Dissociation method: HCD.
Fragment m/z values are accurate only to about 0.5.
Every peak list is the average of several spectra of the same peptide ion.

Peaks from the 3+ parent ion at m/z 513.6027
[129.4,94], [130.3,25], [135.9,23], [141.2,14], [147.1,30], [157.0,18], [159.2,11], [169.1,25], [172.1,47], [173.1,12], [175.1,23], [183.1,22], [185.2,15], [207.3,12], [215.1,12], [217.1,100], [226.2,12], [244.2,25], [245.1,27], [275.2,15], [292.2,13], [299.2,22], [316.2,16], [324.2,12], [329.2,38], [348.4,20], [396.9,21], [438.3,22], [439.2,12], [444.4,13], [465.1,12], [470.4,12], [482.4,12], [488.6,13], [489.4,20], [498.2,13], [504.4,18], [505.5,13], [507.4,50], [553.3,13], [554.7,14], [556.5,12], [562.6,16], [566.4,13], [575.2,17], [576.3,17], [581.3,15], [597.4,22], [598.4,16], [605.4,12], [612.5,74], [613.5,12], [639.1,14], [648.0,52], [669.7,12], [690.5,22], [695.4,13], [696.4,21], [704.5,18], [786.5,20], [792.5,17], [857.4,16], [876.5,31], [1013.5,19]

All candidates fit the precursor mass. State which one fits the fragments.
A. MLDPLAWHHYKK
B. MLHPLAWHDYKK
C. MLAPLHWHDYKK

MLAPLHWHDYKK, labeled C.

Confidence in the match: near certain
Assignments:
| m/z | ion |
|---|---|
| 217.1 | a2 |
| 612.5 | y9++ |
| 648.0 | y10++ |
| 507.4 | y7++ |
| 876.5 | y6 |
| 147.1 | y1 |
| 245.1 | b2 |
| 135.9 | Y immonium |
| 690.5 | y5 |
| 438.3 | y3 |
| 1013.5 | y7 |
| 704.5 | y11++ |
| 316.2 | b3 |
| 275.2 | y2 |
| 553.3 | y4 |
| 159.2 | W immonium |